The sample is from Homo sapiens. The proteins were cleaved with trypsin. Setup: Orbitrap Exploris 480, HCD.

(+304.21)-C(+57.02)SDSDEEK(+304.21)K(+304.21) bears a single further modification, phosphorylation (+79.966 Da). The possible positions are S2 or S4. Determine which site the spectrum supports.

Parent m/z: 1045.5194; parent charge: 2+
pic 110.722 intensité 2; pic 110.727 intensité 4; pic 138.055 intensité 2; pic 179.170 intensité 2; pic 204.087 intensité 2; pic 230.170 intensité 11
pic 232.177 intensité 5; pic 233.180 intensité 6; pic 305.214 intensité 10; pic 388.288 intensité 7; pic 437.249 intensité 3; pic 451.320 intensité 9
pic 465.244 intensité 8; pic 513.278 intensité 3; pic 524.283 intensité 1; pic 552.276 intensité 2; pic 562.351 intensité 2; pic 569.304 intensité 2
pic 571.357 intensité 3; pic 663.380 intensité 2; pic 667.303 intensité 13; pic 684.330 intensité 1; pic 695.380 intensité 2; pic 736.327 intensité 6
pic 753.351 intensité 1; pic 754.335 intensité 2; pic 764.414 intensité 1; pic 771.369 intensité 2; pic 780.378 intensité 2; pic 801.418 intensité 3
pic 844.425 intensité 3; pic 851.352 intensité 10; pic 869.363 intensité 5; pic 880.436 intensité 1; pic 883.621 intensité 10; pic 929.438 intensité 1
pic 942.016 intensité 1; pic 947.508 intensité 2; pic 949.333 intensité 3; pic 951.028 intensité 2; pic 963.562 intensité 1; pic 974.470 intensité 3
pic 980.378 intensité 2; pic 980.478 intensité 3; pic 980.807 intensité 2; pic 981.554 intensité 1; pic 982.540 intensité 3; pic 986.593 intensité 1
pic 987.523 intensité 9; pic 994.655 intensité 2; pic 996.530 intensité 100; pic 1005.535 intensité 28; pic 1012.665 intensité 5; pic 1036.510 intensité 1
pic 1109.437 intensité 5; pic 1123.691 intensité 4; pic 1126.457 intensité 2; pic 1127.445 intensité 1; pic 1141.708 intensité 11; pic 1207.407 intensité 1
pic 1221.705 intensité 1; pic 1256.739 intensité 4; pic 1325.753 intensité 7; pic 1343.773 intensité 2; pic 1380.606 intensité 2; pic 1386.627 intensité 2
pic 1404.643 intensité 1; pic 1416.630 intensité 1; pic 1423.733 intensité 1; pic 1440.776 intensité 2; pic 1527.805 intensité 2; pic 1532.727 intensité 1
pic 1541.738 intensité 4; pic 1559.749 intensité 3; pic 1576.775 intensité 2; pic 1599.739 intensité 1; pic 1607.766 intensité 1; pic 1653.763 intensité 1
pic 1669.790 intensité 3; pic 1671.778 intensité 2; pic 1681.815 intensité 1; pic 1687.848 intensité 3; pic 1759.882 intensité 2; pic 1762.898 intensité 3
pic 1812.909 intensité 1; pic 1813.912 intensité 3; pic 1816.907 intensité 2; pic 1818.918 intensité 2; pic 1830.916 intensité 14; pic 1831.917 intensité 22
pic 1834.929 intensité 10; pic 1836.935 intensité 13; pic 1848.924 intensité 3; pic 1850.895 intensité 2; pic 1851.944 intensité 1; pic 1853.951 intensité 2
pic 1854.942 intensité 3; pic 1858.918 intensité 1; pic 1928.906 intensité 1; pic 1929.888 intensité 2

What is seen for b2 at 552.276, b3 at 667.303 and y6 at 1423.733 fits S4 and does not fit S2. Result: site S4, (+304.21)-C(+57.02)SDS(+79.97)DEEK(+304.21)K(+304.21).

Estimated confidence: 99%
Peak assignments:
m/z 451.320: y1
m/z 883.621: y2
m/z 1012.665: y3
m/z 1141.708: y4
m/z 571.357: y4^2
m/z 1256.739: y5
m/z 1423.733: y6
m/z 465.244: b1
m/z 552.276: b2
m/z 667.303: b3
m/z 949.333: b5
m/z 1207.407: b7
m/z 994.655: y3-H2O
m/z 1123.691: y4-H2O
m/z 562.351: y4-H2O^2
m/z 1325.753: y6-H3PO4
m/z 663.380: y6-H3PO4^2
m/z 1440.776: y7-H3PO4
m/z 1527.805: y8-H3PO4
m/z 764.414: y8-H3PO4^2
m/z 736.327: b4-H3PO4
m/z 851.352: b5-H3PO4
m/z 1109.437: b7-H3PO4
m/z 1541.738: b8-H3PO4
m/z 771.369: b8-H3PO4^2
m/z 437.249: a1
m/z 524.283: a2
m/z 996.530: precursor-H3PO4^2
m/z 1036.510: precursor-H2O^2
m/z 305.214: whole tag